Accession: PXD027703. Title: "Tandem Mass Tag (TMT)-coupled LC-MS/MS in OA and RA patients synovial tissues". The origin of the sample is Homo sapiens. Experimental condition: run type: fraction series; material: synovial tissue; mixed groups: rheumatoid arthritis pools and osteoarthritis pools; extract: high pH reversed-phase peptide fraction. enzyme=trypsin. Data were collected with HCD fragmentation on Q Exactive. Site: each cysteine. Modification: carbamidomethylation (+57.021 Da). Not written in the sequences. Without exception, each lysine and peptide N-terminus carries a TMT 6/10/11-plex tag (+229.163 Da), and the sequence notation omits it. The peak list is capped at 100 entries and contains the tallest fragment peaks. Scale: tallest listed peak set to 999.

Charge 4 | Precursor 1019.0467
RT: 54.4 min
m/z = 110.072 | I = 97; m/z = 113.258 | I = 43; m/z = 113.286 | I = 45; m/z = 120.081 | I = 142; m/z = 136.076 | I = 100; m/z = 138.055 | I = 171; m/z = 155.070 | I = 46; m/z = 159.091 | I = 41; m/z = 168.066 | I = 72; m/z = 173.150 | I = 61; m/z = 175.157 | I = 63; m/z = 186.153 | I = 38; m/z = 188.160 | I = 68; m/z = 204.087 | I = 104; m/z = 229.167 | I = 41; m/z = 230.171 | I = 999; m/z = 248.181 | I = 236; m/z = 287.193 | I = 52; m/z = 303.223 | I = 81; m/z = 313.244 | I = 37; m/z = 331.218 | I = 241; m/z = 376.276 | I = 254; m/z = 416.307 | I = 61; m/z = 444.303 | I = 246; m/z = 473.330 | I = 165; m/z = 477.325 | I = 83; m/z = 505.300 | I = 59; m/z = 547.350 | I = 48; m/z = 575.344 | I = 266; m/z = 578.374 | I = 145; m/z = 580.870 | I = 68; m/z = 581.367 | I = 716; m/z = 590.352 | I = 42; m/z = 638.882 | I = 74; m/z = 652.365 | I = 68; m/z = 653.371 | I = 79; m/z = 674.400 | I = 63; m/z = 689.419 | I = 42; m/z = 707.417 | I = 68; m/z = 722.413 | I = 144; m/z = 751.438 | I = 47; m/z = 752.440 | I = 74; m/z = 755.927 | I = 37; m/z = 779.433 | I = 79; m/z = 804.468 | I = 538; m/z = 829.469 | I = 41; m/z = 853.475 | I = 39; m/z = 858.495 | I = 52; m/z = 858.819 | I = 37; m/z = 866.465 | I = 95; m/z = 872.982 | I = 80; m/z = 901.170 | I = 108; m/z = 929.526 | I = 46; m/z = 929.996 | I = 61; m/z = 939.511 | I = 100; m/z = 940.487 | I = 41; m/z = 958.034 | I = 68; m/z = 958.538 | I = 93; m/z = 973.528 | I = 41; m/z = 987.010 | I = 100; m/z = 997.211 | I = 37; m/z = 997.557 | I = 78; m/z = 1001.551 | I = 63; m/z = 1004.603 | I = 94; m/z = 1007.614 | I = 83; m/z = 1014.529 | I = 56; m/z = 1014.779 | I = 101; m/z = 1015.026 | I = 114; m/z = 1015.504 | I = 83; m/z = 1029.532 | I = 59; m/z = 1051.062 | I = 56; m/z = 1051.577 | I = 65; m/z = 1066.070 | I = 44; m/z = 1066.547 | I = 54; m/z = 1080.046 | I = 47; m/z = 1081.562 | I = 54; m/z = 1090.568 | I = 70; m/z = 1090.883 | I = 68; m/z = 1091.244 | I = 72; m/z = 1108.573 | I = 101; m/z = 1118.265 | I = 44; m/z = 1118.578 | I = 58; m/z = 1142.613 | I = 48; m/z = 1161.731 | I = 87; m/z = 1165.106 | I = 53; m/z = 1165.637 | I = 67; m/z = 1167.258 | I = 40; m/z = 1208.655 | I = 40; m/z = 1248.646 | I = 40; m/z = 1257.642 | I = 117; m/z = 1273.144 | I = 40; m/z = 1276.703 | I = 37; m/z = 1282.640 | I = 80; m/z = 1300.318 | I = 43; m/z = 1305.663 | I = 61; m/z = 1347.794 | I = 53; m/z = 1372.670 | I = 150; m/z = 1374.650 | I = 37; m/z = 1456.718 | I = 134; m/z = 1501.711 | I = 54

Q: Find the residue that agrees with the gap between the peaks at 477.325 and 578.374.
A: Taking the difference yields 101.049, in agreement with threonine (T), residue mass 101.048.

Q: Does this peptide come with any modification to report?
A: No modification to report.

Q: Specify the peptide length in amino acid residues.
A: The peptide is 27 residues long.

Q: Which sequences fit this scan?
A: {"TLMFGSYLDDEKNWGLSFYADKPETTK": "high"}

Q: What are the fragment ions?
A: 230.171 intact tag | 581.367 y6++ | 804.468 y5+ | 575.344 b3+ | 376.276 y1+ | 444.303 b2+ | 331.218 b1+ | 1372.670 b10+ | 578.374 y3+ | 722.413 b4+ | 120.081 imm. F | 1456.718 b21++ | 1257.642 b9+ | 1015.026 parent-NH3++++ iso1 | 901.170 y17+++ | 1014.779 parent-NH3++++ | 939.511 y18+++ | 136.076 imm. Y | 987.010 b13++ | 866.465 b6+ | 958.538 y13++ iso1 | 1161.731 y6+ | 477.325 y2+ | 303.223 a1+ | 872.982 y11++ | 779.433 b5+ | 638.882 y7++ | 1090.568 b22+++ | 707.417 y4+ | 958.034 y13++ | 674.400 y8++ | 416.307 a2+ | 929.996 b12++ | 1029.532 b7+ | 1501.711 b11+ | 1165.106 b16++ | 1347.794 y8+ | 1142.613 b8+ | 547.350 a3+ | 1080.046 b14++ | 751.438 a5+ | 929.526 y12++ | 829.469 y10++ | 159.091 imm. W | 1273.144 b18-H2O++ | 755.927 y9++

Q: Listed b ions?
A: b1, b2, b3, b4, b5, b6, b7, b8, b9, b10, b11, b12, b13, b14, b16, b21 and b22.

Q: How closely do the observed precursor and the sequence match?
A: Calculated m/z 1019.0402 implies an error of +6.4 ppm.

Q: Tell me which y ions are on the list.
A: y1, y2, y3, y4, y5, y6, y7, y8, y9, y10, y11, y12, y13, y17 and y18.

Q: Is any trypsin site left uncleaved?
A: 1: after K12.